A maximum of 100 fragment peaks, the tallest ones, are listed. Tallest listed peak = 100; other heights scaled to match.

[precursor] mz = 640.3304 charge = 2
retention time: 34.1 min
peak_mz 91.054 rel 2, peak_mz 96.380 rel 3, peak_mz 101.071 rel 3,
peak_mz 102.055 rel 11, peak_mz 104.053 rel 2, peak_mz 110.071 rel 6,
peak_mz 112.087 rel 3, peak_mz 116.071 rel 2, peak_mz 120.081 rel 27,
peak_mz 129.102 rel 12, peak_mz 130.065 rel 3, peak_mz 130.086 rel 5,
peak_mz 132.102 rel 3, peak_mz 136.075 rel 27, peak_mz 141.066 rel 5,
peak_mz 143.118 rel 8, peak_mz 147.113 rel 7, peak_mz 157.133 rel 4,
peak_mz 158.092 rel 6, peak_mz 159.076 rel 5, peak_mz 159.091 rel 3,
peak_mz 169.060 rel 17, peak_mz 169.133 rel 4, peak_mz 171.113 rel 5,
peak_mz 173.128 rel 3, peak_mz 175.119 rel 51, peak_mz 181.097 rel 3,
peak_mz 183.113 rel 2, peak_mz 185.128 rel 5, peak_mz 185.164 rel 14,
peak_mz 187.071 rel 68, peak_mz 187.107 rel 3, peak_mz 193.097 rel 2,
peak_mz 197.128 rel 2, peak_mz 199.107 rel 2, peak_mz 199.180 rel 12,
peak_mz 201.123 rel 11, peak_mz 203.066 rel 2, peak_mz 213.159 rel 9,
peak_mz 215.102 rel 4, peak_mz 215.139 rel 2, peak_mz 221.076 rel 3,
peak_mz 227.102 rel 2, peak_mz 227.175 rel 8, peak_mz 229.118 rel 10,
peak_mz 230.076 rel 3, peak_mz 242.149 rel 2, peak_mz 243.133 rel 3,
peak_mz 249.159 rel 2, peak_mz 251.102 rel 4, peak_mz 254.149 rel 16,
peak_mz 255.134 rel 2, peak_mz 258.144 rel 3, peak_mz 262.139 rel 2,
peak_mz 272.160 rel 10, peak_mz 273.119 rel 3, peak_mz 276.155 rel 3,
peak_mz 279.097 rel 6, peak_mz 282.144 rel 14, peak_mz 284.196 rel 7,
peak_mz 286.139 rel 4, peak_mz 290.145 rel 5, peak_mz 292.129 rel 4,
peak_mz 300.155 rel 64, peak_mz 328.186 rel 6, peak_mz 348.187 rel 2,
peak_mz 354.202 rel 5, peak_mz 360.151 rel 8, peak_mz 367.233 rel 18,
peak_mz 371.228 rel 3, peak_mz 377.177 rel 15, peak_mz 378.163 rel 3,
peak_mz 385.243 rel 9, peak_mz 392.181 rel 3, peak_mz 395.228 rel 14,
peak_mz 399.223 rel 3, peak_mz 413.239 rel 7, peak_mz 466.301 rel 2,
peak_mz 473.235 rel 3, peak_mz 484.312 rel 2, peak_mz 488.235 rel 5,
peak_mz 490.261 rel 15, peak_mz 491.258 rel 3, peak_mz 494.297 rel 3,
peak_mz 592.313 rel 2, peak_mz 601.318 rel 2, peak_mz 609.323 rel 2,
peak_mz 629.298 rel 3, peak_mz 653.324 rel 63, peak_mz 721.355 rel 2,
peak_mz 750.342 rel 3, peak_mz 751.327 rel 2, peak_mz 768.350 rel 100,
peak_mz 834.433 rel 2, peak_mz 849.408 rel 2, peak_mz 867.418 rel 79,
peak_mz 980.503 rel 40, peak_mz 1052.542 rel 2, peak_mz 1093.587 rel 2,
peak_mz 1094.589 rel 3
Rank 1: EGLLVDYLSDR (0.99)
Modifications: none
Elemental formula: C56H90N14O20
Precursor error: +0.5 ppm
Bonds covered: 9 of 10
Organism: Coprothermobacter proteolyticus
Measured neutral mass: 1278.646 Da
What each peak is: 175.119 -> y1; 290.145 -> y2; 377.177 -> y3; 490.261 -> y4; 653.324 -> y5; 768.350 -> y6; 867.418 -> y7; 980.503 -> y8; 1093.587 -> y9; 187.071 -> b2; 300.155 -> b3; 413.239 -> b4; 158.092 -> y1-NH3; 273.119 -> y2-NH3; 360.151 -> y3-NH3; 473.235 -> y4-NH3; 750.342 -> y6-H2O; 751.327 -> y6-NH3; 849.408 -> y7-H2O; 169.060 -> b2-H2O; 282.144 -> b3-H2O; 395.228 -> b4-H2O; 494.297 -> b5-H2O; 609.323 -> b6-H2O; 102.055 -> a1; 159.076 -> a2; 272.160 -> a3; 385.243 -> a4; 143.118 -> GL-CO internal; 171.113 -> GL internal; 173.128 -> LS-CO internal; 183.113 -> LS-H2O internal; 185.164 -> LV-CO internal; 187.107 -> VD-CO internal; 199.180 -> LL-CO internal; 201.123 -> LS internal; 203.066 -> SD internal; 213.159 -> LV internal; 215.102 -> VD internal; 227.175 -> LL internal; 251.102 -> DY-CO internal; 279.097 -> DY internal; 284.196 -> GLL internal; 328.186 -> LVD internal; 378.163 -> VDY internal; 392.181 -> DYL internal; 112.087 -> imm R-NH3; 136.075 -> imm Y

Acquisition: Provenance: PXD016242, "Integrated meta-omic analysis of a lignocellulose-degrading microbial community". Experimental condition: organism: SEM1b microbial consortium (Ruminiclostridium thermocellum, Coprothermobacter proteolyticus, Methanothermobacter thermautotrophicus and others); material: cells from culture; medium: spruce cellulose medium; time: 18 h. Digestion protease: trypsin. Fragmentation: HCD; instrument: Q Exactive.